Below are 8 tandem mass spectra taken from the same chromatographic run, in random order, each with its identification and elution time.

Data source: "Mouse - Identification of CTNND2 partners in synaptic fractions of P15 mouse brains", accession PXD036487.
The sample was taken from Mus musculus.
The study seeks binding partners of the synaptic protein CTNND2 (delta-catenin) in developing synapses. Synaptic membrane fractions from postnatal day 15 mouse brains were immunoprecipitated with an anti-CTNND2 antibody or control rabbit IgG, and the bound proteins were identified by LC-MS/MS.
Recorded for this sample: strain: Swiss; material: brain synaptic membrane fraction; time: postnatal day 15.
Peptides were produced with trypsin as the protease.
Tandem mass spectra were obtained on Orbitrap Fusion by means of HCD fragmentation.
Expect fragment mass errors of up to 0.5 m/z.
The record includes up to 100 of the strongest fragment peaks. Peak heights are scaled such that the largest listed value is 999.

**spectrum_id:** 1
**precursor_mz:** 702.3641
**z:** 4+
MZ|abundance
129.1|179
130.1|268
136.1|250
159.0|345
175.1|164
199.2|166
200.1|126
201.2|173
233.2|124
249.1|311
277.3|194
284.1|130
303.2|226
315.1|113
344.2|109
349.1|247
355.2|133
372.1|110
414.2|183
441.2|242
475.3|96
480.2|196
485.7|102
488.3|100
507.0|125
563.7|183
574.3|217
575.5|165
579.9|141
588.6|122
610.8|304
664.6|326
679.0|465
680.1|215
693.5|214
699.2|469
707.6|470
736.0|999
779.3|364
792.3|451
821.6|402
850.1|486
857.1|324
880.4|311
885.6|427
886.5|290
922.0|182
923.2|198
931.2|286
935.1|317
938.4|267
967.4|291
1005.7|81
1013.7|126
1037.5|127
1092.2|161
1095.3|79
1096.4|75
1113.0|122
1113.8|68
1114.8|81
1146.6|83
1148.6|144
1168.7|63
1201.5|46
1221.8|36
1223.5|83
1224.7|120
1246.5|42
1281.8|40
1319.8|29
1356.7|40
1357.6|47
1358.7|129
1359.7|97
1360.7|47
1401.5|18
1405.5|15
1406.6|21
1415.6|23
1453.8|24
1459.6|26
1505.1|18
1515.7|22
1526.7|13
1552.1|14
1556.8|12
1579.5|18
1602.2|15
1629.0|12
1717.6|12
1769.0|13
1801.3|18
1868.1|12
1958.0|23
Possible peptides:
  YISFLWQVADLGSSLNMPPLRDGAR | 0.99
Assignments:
mz,ion
136.1,imm Y
159.0,imm W
175.1,y1
249.1,a2
277.3,b2
303.2,y3
344.2,y6++
441.2,y8++
507.0,y9++
574.3,y5
707.6,y13++
736.0,y14++
792.3,y15++
850.1,y16++
885.6,y17++
935.1,y18++
938.4,b7
1037.5,b8
1092.2,y20++
1148.6,y21++
1223.5,b10
1319.8,b11-NH3
1453.8,y14-NH3
Eluted at 109.1 min

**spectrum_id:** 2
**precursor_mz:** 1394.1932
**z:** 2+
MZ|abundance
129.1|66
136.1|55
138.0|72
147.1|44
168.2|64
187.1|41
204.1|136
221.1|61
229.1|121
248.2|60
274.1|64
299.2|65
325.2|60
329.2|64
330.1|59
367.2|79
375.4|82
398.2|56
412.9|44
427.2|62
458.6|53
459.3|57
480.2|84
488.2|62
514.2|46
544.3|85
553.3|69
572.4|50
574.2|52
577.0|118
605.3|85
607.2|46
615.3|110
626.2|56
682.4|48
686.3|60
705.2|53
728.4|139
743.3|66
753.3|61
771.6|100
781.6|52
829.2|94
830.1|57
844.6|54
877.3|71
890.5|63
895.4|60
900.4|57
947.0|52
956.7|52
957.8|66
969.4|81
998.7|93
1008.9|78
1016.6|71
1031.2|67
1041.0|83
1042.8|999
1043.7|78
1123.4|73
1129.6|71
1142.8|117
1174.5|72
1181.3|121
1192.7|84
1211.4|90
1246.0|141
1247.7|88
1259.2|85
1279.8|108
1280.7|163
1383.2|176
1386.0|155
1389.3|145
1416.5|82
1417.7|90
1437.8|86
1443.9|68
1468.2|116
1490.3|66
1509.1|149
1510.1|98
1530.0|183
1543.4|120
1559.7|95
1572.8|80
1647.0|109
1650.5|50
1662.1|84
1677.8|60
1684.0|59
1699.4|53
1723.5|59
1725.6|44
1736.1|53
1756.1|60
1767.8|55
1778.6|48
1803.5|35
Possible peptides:
  ALLESWEVSQDLHHWIDLTFGYK | 0.98
Assignments:
mz,ion
136.1,imm Y
367.2,y3
615.3,y5
682.4,b6-H2O
728.4,y6
956.7,y8
1142.8,y9
1181.3,y19++
1211.4,b20++
1246.0,y20++
1279.8,y10
1509.1,b13
1510.1,b13 isotope
1530.0,y12
1756.1,y14-NH3
Eluted at 107.0 min

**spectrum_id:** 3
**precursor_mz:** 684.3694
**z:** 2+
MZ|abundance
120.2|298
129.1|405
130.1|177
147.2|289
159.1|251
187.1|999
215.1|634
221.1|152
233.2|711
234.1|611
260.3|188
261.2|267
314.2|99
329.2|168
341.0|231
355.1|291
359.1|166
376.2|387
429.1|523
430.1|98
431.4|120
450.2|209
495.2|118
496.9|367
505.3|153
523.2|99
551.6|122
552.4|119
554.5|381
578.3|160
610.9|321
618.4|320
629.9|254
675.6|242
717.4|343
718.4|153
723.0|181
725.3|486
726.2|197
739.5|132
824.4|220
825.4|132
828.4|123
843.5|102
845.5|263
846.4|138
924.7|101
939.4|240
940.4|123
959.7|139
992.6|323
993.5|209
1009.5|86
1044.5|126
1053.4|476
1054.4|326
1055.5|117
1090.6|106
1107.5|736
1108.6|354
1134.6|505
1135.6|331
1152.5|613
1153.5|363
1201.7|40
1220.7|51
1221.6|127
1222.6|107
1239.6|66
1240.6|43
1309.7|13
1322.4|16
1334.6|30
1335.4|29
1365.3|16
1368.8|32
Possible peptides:
  FLDFQVLRDSK | 0.99
Assignments:
mz,ion
129.1,y1-H2O
147.2,y1
233.2,a2
261.2,b2
376.2,b3
495.2,a4
496.9,y8++
505.3,y4
523.2,b4
554.5,y9++
610.9,y10++
618.4,y5
675.6,precursor-H2O++
717.4,y6
718.4,y6 isotope
845.5,y7
992.6,y8
993.5,y8 isotope
1090.6,y9-NH3
1107.5,y9
1108.6,y9 isotope
1134.6,b9
1135.6,b9 isotope
1220.7,y10
1221.6,b10
1222.6,b10 isotope
Eluted at 61.4 min

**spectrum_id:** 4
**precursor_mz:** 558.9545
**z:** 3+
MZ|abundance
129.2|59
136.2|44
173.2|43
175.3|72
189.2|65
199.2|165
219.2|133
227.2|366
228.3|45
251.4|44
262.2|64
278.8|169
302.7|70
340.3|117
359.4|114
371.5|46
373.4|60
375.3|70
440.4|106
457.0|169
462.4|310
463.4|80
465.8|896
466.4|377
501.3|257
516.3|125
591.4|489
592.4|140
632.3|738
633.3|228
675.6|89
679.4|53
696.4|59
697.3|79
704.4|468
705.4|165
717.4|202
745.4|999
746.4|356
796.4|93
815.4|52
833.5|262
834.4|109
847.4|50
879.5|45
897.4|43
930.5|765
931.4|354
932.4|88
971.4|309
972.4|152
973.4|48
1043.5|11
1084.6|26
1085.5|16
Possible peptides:
  TRQDMLPEIESLSR | 0.99
Assignments:
mz,ion
175.3,y1
251.4,b4++
262.2,y2
373.4,b6++
375.3,y3
457.0,y8-H2O++
462.4,y4
463.4,y4 isotope
465.8,y8++
501.3,b4
591.4,y5
592.4,y5 isotope
632.3,b5
633.3,b5 isotope
704.4,y6
705.4,y6 isotope
717.4,a6
745.4,b6
746.4,b6 isotope
815.4,y7-H2O
833.5,y7
834.4,y7 isotope
930.5,y8
931.4,y8 isotope
971.4,b8
972.4,b8 isotope
1043.5,y9
1084.6,b9
1085.5,b9 isotope
Eluted at 56.7 min

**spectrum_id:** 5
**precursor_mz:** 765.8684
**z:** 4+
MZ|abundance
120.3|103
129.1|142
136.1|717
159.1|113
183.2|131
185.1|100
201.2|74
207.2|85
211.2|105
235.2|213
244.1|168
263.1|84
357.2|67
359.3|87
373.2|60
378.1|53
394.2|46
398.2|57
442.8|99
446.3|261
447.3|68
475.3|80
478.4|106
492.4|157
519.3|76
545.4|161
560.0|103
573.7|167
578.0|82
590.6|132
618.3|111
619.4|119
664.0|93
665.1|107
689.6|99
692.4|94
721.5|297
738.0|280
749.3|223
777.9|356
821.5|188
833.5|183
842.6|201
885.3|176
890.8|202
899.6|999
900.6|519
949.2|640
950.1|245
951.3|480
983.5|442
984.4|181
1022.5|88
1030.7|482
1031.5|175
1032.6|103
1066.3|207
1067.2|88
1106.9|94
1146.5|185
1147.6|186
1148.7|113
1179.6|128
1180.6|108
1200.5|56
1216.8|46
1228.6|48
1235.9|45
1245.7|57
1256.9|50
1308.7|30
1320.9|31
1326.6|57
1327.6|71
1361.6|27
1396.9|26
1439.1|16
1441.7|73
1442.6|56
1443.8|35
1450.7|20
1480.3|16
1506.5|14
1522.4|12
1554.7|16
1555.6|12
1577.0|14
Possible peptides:
  FNKEVM(+15.99)YAYVDQLDFCEKEFVSALR | 0.99
Assignments:
mz,ion
136.1,imm Y
244.1,b2-H2O
359.3,y3
373.2,b3-NH3
446.3,y4
447.3,y4 isotope
475.3,y8++
519.3,b4
545.4,y5
618.3,b5
665.1,y11++
692.4,y6
821.5,y7
1022.5,y17-H2O++
Eluted at 103.5 min

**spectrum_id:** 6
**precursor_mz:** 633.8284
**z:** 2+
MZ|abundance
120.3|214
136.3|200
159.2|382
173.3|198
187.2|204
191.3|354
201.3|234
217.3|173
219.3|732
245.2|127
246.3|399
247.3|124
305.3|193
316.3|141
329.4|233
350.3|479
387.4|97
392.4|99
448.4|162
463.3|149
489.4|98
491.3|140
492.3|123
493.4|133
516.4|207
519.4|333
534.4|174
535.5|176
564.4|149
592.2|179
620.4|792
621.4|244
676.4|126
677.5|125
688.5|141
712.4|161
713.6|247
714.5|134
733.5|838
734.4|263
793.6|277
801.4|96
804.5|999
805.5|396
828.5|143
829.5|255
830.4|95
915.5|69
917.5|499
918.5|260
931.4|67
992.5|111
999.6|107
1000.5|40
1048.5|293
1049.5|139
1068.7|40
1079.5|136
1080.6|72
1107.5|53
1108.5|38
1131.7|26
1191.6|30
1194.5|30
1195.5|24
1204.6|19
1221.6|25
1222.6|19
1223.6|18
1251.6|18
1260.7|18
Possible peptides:
  AFMLALTASDAR | 0.99
Assignments:
mz,ion
191.3,a2
201.3,b2-H2O
219.3,b2
246.3,y2
350.3,b3
448.4,y4
463.3,b4
516.4,b5-H2O
519.4,y5
534.4,b5
620.4,y6
621.4,y6 isotope
733.5,y7
734.4,y7 isotope
804.5,y8
805.5,y8 isotope
917.5,y9
918.5,y9 isotope
1048.5,y10
1049.5,y10 isotope
Eluted at 67.2 min

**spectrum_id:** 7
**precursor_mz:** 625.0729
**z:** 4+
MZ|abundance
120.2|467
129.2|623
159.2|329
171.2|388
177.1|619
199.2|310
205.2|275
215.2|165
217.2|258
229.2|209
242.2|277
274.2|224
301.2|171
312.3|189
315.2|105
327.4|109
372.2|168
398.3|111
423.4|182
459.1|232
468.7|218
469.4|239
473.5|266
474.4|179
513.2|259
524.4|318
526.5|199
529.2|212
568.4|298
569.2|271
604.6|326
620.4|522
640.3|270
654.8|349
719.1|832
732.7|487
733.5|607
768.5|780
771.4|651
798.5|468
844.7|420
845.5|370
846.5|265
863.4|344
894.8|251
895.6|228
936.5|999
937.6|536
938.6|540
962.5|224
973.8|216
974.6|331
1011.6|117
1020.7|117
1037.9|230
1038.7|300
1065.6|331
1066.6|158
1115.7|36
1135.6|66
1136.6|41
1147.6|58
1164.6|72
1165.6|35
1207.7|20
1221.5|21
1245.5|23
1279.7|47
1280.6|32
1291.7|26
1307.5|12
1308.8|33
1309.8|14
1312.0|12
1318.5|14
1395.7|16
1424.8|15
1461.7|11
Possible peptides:
  KEGSGLGFSVAGGADVEPESVLVHR | 0.99
Assignments:
mz,ion
120.2,imm F
312.3,y2 or y5++
315.2,b3 or b7++
459.1,b5
468.7,y8++
524.4,y4
640.3,y11++
732.7,y14++
768.5,y15++
863.4,b9
894.8,b19++
936.5,y8
937.6,y8 isotope
962.5,b10
1065.6,y9
1066.6,y9 isotope
1147.6,b13
1164.6,y10
1165.6,y10 isotope
1279.7,y11
1280.6,y11 isotope
Eluted at 62.1 min

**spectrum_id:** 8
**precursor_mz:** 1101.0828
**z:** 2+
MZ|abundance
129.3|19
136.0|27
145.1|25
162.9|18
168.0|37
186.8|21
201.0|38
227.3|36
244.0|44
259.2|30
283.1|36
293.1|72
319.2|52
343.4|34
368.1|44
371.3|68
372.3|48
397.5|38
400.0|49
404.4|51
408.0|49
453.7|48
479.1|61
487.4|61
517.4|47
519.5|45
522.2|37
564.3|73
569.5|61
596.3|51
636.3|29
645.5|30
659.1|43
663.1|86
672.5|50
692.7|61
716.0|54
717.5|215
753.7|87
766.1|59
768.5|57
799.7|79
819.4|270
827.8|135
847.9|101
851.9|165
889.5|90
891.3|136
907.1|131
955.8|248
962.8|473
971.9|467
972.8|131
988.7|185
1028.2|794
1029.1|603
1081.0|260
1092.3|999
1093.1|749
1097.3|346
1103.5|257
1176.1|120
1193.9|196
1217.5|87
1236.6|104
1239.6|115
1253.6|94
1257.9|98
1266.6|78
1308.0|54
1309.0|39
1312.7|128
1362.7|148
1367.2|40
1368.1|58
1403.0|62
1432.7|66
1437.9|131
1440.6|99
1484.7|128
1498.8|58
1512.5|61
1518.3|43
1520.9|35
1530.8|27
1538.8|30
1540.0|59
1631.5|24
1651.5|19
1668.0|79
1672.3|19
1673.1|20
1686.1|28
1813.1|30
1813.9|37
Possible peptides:
  YEELQVTVGRHGDSLKEIK | 0.98
Assignments:
mz,ion
293.1,b2
371.3,y3-H2O
517.4,y4
717.5,y6
889.5,y8
907.1,b16++
962.8,b17-H2O++ or b8
971.9,b17++
1028.2,b18++
1092.3,precursor-H2O++
1239.6,y11
1312.7,b11
1484.7,b13
1520.9,y14-H2O
1538.8,y14
1813.1,b16
1813.9,b16 isotope
Eluted at 35.1 min